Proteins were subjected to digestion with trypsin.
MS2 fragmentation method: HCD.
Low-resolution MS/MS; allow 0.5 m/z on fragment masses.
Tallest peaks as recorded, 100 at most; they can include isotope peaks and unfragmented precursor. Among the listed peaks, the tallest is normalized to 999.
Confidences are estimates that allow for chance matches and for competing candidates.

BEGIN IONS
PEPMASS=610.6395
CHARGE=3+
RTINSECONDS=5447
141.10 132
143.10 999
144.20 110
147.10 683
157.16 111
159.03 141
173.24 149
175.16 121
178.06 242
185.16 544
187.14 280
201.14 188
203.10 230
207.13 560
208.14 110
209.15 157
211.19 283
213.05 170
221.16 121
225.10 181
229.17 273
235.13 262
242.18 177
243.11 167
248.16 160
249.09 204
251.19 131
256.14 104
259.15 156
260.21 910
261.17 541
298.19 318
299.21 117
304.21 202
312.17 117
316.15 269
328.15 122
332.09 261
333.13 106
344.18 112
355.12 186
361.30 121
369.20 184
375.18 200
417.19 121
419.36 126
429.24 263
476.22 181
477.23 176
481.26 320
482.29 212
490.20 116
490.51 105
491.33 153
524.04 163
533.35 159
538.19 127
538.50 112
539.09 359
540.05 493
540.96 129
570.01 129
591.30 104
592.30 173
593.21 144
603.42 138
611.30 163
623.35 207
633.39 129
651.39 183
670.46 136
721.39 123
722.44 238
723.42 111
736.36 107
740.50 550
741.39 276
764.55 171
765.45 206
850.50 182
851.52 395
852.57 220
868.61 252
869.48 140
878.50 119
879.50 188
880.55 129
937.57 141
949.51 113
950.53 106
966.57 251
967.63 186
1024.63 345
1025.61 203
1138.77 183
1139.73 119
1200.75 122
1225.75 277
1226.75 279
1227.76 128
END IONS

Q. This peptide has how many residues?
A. The peptide has 16 residues.

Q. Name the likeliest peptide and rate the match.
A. (carb)-VLNSFSDGVQHLDDLK
Confidence: fairly confident, 90%

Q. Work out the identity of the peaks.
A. b1 = 143.10, y1 = 147.10, b2 = 256.14, y2 = 260.21, y3 = 375.18, y4 = 490.20, y5 = 603.42, y6 = 740.50, y6 iso1 = 741.39, y7-H2O = 850.50, y7-NH3 = 851.52, y7-NH3 iso1 = 852.57, y7 = 868.61, y7 iso1 = 869.48, y9 = 1024.63, y9 iso1 = 1025.61, y11 = 1226.75

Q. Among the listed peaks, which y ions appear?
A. y1, y2, y3, y4, y5, y6, y7, y9 and y11.